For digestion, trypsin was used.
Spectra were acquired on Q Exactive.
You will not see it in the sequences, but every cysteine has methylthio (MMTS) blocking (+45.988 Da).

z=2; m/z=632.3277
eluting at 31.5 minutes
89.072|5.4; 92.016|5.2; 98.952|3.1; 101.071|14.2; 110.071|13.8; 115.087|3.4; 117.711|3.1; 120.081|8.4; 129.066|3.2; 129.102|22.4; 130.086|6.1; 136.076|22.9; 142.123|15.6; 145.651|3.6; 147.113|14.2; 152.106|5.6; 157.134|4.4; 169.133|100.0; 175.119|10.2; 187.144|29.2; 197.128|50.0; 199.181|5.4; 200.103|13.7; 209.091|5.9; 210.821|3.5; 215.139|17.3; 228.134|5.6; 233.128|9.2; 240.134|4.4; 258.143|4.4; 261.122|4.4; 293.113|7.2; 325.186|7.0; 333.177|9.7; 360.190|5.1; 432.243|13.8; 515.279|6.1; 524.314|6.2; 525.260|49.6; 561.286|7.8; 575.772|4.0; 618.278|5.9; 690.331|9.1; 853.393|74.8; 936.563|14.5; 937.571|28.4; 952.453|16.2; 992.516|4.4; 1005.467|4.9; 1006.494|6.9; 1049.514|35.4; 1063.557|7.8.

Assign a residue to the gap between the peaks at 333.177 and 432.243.
They sit 99.066 apart, and that matches valine (V) (residue mass 99.068).

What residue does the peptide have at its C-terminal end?
Lysine [K].

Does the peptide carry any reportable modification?
No, none.

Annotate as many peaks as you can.
| m/z | ion |
|---|---|
| 147.113 | y1 |
| 333.177 | y3 |
| 432.243 | y4 |
| 561.286 | y5 |
| 690.331 | y6 |
| 853.393 | y7 |
| 952.453 | y8 |
| 1049.514 | y9 |
| 525.260 | y9^2 |
| 215.139 | b2 |
| 129.102 | y1-18 |
| 130.086 | y1-17 |
| 258.143 | y2-18 |
| 197.128 | b2-18 |
| 187.144 | a2 |
| 293.113 | int(YE) |
| 360.190 | int(PVY) |
| 618.278 | int(PVYEE) |
| 136.076 | Y immonium |

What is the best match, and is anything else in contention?
LTPVYEEVGEK
Confidence: almost certain
Alternative assignments: nothing close

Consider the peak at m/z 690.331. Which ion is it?
The m/z 690.331 peak is y6, meaning the last 6 residues (EEVGEK), charge 1+.